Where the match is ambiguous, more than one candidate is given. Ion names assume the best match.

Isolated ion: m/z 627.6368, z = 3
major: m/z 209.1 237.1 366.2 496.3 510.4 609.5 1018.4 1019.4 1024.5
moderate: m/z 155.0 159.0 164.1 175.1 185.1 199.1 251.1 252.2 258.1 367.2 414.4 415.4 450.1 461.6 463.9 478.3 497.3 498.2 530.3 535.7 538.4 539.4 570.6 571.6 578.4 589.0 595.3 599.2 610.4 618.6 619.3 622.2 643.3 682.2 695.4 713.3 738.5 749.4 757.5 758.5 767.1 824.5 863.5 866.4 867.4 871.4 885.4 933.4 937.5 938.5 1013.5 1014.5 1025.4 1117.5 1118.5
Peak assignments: 185.1: y1 +R(+10.01); 496.3: y4 +PTI; 609.5: y5 +L; 738.5: y6 +E; 866.4: y7 +Q; 937.5: y8 +A; 1024.5: y9 +S; 251.1: b2 +K(+8.01)N; 767.1: y15-H3PO4^2+; 622.2: b7-H3PO4; 595.3: p-H3PO4^3+; 497.3: y4 isotope; 610.4: y5 isotope; 867.4: y7 isotope; 938.5: y8 isotope; 1025.4: y9 isotope
First choice: K(+8.01)NS(+79.97)TGSGHSAQELPTIR(+10.01) (0.45); K(+8.01)NSTGS(+79.97)GHSAQELPTIR(+10.01) (0.35); K(+8.01)NST(+79.97)GSGHSAQELPTIR(+10.01) (0.15)
Localization is not certain.
Protein: Unconventional prefoldin RPB5 interactor 1 (URI1, O94763)
Position in protein: 370-386
Protein's organism: Homo sapiens

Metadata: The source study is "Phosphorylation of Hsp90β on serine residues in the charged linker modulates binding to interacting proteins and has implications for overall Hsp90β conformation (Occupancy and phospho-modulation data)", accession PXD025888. The biological material was derived from Homo sapiens. Spectra were acquired on Orbitrap Fusion. Fragments were measured at unit resolution, so match them within 0.5 m/z.